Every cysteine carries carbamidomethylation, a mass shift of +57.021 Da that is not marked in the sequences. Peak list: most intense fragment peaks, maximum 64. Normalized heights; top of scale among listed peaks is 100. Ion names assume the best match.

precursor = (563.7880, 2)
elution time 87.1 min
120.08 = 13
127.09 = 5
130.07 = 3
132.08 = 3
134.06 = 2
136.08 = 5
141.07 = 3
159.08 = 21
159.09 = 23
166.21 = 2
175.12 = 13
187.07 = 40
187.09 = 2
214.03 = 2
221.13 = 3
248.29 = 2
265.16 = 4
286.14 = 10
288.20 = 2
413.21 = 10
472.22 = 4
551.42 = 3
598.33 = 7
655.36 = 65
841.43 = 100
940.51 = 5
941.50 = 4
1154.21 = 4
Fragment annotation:
mz,ion
175.12,y1 +R
288.20,y2 +L
598.33,y4 +YF
655.36,y5 +G
841.43,y6 +W
940.51,y7 +V
187.07,b2 +DA
286.14,b3 +V
472.22,b4 +W
159.08,a2
120.08,Imm-F
136.08,Imm-Y
159.09,Imm-W
Match: DAVWGYFLR
P(correct): 0.99
Observed mass: 1125.561 Da
Order not shown by the fragments: D1-A2, Y6-F7

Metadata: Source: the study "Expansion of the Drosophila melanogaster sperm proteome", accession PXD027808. The sample originates from Drosophila melanogaster. Recorded for this sample: strain: w1118; material: sperm from seminal vesicles; time: 7 days old; medium: cornmeal medium. Proteolysis: trypsin. The mass spectrometer used for acquisition was Q Exactive.